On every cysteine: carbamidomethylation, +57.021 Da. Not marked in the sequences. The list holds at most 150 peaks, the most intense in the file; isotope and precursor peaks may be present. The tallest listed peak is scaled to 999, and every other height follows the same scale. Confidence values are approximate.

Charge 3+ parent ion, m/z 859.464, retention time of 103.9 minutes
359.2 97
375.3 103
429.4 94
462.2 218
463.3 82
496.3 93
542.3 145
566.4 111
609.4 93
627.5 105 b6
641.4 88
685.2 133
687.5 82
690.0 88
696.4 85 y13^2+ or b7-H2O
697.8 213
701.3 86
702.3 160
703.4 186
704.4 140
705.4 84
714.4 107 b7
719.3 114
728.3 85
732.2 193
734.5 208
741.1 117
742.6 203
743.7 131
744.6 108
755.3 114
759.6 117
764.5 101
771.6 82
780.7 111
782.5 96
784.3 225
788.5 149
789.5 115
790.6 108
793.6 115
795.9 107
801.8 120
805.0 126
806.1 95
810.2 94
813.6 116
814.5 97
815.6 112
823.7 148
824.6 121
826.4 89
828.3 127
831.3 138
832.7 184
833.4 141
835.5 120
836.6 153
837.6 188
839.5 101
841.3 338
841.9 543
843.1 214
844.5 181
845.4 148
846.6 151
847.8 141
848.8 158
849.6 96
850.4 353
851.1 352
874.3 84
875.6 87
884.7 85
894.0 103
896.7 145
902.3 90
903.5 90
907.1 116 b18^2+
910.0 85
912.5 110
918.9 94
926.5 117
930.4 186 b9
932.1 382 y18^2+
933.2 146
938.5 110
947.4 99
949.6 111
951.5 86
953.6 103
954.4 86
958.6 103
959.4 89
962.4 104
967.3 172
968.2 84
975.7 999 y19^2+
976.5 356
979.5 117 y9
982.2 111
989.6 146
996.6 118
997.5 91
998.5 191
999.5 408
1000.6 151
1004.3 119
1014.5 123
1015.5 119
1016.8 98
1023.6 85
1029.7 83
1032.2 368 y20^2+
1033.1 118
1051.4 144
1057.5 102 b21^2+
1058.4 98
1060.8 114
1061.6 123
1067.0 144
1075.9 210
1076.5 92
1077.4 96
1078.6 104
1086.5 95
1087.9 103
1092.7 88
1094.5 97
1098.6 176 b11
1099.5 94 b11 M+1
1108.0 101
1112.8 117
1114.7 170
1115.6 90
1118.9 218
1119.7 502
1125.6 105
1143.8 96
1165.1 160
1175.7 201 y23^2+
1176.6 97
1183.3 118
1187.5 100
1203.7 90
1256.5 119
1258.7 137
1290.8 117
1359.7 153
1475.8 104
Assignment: LLISSLSESPASVSILSQADN[Deamidated]TSKK
ID confidence: tentative
Lower-ranked matches: LLISSLSESPASVSILSQ[Deamidated]ADNTSKK, doubtful
The peaks do not settle the modification site.
Protein match: IgGFc-binding protein (FCGBP, Q9Y6R7) | Location: 55-79 | Protein's organism: Homo sapiens | Observed mass: 2575.370 Da

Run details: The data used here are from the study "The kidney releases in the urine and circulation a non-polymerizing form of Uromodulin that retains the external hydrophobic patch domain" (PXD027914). Species sampled: Homo sapiens. Sample conditions: method: Orbitrap Fusion Lumos, trypsin digest, CID. Protease: trypsin. Note that fragmentation was by CID. Low-resolution MS/MS; allow 0.5 m/z on fragment masses.